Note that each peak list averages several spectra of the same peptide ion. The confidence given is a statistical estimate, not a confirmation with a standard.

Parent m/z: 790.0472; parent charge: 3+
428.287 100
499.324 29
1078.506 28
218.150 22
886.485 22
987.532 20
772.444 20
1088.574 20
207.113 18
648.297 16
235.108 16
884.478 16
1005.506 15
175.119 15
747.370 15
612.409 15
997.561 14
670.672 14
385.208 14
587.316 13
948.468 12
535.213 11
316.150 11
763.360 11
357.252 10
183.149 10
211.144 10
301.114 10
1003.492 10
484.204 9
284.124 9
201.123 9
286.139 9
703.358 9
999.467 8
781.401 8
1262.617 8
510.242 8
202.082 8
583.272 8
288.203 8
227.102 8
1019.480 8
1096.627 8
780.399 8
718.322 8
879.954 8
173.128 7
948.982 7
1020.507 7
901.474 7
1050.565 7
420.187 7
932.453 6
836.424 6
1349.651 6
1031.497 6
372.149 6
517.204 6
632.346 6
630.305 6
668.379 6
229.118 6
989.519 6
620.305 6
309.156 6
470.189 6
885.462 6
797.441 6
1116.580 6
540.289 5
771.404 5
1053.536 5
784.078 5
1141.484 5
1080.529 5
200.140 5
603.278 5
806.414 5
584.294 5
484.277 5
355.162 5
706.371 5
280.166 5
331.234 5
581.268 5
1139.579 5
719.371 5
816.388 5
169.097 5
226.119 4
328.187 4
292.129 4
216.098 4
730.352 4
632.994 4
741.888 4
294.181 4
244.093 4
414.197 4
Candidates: {"YAGQDIVSNASC[+71.0371]TTNC[+57.0215]LAPLAK": "99%"}
Intensity explained: 49%
Bond coverage: 17 of 21
Order not fixed by the main ion series: Y1-A2, S8-A10, A21-K22
Fragment annotation: 169.097 -> int(AP), 183.149 -> int(PL-CO), 200.140 -> y2-H2O, 201.123 -> y2-NH3, 202.082 -> int(SN), 207.113 -> a2, 211.144 -> int(PL), 216.098 -> int(TN), 218.150 -> y2, 229.118 -> int(DI), 235.108 -> b2, 244.093 -> int(QD), 292.129 -> b3, 301.114 -> int(GQD), 328.187 -> int(DIV), 331.234 -> y3, 372.149 -> int(AGQD), 414.197 -> int(GQDI), 420.187 -> b4, 428.287 -> y4, 499.324 -> y5, 517.204 -> b5-H2O, 535.213 -> b5, 612.409 -> y6, 620.305 -> a6, 648.297 -> b6, 719.371 -> a7, 730.352 -> b7-NH3, 747.370 -> b7, 772.444 -> y7, 816.388 -> b8-H2O, 886.485 -> y8, 987.532 -> y9, 1019.480 -> b10, 1088.574 -> y10, 1262.617 -> y11, 1349.651 -> y12

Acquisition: The biological source of the sample is Escherichia coli. Fragmentation type: HCD.